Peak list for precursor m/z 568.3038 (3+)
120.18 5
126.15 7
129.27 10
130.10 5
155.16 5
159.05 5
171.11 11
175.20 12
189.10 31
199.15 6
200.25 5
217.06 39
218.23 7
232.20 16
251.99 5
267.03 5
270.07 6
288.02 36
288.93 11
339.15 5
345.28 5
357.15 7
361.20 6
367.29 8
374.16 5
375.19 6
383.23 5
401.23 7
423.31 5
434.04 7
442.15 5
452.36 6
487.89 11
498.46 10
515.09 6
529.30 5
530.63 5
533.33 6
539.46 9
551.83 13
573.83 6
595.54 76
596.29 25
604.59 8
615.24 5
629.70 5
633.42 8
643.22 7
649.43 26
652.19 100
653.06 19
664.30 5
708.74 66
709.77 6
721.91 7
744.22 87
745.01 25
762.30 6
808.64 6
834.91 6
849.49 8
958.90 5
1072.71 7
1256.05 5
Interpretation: SEALISETLRLEEGR
Estimated confidence: 0.99
Formula: C71H123N21O27
Calculated monoisotopic mass: 1701.8897 Da
Matched intensity: 58%
Source protein: Alanine--tRNA ligase (alaS, A9W5Y4)
Location: 344-358
Residues the ladder does not order: E7-E12
Marked peaks:
120.18 5 unassigned
126.15 7 unassigned
129.27 10 unassigned
130.10 5 unassigned
155.16 5 unassigned
159.05 5 unassigned
171.11 11 unassigned
175.20 12 y1
189.10 31 a2
199.15 6 b2-H2O
200.25 5 unassigned
217.06 39 b2
218.23 7 unassigned
232.20 16 y2
251.99 5 unassigned
267.03 5 unassigned
270.07 6 b3-H2O
288.02 36 b3
288.93 11 unassigned
339.15 5 unassigned
345.28 5 unassigned
357.15 7 unassigned
361.20 6 y3
367.29 8 unassigned
374.16 5 unassigned
375.19 6 unassigned
383.23 5 b4-H2O
401.23 7 b4
423.31 5 unassigned
434.04 7 unassigned
442.15 5 unassigned
452.36 6 unassigned
487.89 11 unassigned
498.46 10 unassigned
515.09 6 unassigned
529.30 5 unassigned
530.63 5 unassigned
533.33 6 unassigned
539.46 9 y14^3
551.83 13 y9^2
573.83 6 unassigned
595.54 76 y10^2
596.29 25 unassigned
604.59 8 unassigned
615.24 5 unassigned
629.70 5 unassigned
633.42 8 unassigned
643.22 7 unassigned
649.43 26 unassigned
652.19 100 y11^2
653.06 19 unassigned
664.30 5 unassigned
708.74 66 y12^2
709.77 6 unassigned
721.91 7 unassigned
744.22 87 y13^2
745.01 25 unassigned
762.30 6 unassigned
808.64 6 y14^2
834.91 6 unassigned
849.49 8 unassigned
958.90 5 unassigned
1072.71 7 unassigned
1256.05 5 unassigned

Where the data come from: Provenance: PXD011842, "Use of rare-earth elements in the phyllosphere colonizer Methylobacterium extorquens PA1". Species of origin: Methylorubrum extorquens PA1. Sample conditions: strain: PA1; material: bacterial cells. Proteins were cut into peptides with trypsin. The mass spectrometer used was Orbitrap Fusion, with HCD as the fragmentation method. Fragment masses are of low resolution, good to about 0.5 m/z.